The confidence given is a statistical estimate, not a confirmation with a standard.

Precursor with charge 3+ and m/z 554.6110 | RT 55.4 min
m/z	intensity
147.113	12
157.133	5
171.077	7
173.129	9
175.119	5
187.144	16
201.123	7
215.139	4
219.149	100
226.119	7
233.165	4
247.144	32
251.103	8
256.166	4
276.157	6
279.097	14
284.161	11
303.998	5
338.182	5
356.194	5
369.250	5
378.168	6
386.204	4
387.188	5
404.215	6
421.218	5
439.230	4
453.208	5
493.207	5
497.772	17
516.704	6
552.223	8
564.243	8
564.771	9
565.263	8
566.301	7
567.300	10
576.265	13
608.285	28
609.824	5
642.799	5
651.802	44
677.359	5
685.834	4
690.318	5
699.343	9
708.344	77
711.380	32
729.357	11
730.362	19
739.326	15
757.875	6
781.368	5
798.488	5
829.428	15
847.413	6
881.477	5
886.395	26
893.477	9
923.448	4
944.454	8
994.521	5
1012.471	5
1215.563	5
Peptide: FVLSSGK(cam)FYGDQEK
Chance of being right: 75%
Measured neutral mass: 1660.811 Da
Fragment annotation:
147.113	12	y1
157.133	5	?
171.077	7	?
173.129	9	LS-CO internal
175.119	5	?
187.144	16	?
201.123	7	LS internal
215.139	4	?
219.149	100	a2
226.119	7	?
233.165	4	?
247.144	32	b2
251.103	8	?
256.166	4	?
276.157	6	y2
279.097	14	?
284.161	11	?
303.998	5	?
338.182	5	?
356.194	5	?
369.250	5	?
378.168	6	?
386.204	4	y3-H2O
387.188	5	y3-NH3
404.215	6	y3
421.218	5	?
439.230	4	?
453.208	5	?
493.207	5	?
497.772	17	?
516.704	6	?
552.223	8	?
564.243	8	?
564.771	9	y9 2+
565.263	8	?
566.301	7	?
567.300	10	?
576.265	13	y5
608.285	28	y10 2+
609.824	5	?
642.799	5	y11-H2O 2+
651.802	44	y11 2+
677.359	5	?
685.834	4	?
690.318	5	?
699.343	9	y12-H2O 2+
708.344	77	y12 2+
711.380	32	?
729.357	11	?
730.362	19	?
739.326	15	y6
757.875	6	y13 2+
781.368	5	?
798.488	5	?
829.428	15	?
847.413	6	?
881.477	5	?
886.395	26	y7
893.477	9	?
923.448	4	?
944.454	8	?
994.521	5	?
1012.471	5	?
1215.563	5	y10

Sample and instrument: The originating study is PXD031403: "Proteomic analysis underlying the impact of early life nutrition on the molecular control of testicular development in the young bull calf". Source species: Bos taurus. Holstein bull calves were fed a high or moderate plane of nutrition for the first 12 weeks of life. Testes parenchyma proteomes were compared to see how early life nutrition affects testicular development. Enzyme used for proteolysis: trypsin. Note that the data were acquired on Q Exactive with HCD fragmentation.